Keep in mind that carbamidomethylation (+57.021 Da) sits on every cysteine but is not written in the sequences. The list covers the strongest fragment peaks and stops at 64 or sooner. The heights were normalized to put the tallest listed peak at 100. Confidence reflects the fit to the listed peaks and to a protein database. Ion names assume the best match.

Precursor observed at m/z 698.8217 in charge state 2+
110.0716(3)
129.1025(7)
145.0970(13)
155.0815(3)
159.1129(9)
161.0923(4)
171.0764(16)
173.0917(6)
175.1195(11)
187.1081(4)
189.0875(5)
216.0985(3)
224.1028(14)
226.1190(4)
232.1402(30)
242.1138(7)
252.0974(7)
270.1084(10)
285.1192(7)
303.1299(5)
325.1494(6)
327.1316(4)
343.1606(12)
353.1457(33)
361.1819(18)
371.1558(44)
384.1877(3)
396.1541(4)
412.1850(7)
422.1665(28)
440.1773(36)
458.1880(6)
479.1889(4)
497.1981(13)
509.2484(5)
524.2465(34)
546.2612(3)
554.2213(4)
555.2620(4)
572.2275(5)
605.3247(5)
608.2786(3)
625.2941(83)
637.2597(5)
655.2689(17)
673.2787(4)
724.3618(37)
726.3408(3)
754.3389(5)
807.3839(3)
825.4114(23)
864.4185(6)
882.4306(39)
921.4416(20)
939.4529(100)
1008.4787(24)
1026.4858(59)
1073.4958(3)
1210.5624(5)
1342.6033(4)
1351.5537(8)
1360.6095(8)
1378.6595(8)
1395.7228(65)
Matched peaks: 175.1195 [y(1)+ +R], 232.1402 [y(2)+ +G], 361.1819 [y(3)+ +E], 524.2465 [y(4)+ +Y], 625.2941 [y(5)+ +T], 724.3618 [y(6)+ +V], 825.4114 [y(7)+ +T], 882.4306 [y(8)+ +G], 939.4529 [y(9)+ +G], 1026.4858 [y(10)+ +S], 270.1084 [b(3)+ +(pyro)-QSA], 371.1558 [b(4)+ +T], 458.1880 [b(5)+ +S], 572.2275 [b(7)+ +GG], 673.2787 [b(8)+ +T], 864.4185 [y(8)-H2O+], 921.4416 [y(9)-H2O+], 1008.4787 [y(10)-H2O+], 555.2620 [y(11)-H2O++], 252.0974 [b(3)-H2O+], 353.1457 [b(4)-H2O+], 440.1773 [b(5)-H2O+], 497.1981 [b(6)-H2O+], 554.2213 [b(7)-H2O+], 655.2689 [b(8)-H2O+], 754.3389 [b(9)-H2O+], 171.0764 [a(2)+], 242.1138 [a(3)+], 343.1606 [a(4)+], 145.0970 [int(AT-CO)], 155.0815 [int(AT-H2O)], 161.0923 [int(TS-CO)], 173.0917 [int(AT)], 189.0875 [int(TS)], 216.0985 [int(GGT)], 303.1299 [int(TSGG)]
Likeliest peptide: (pyro)-QSATSGGTVTYEGR
P(correct): 0.99
Lower-ranked matches: none in contention
Mods: cyclisation to pyroglutamate on the N-terminus
Formula: C57H89N17O24
Monoisotopic mass: 1395.6266 Da
Bonds covered: 11 of 13
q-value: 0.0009
Residues the ladder does not order: Q1-A3

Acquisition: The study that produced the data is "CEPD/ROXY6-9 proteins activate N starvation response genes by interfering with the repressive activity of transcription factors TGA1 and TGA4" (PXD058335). The sample analysed here came from Arabidopsis thaliana. Enzymatic digestion was performed using trypsin. Mass spectrometer: Q Exactive HF. Fragments with a clear isotope pattern were recalculated as singly charged ions.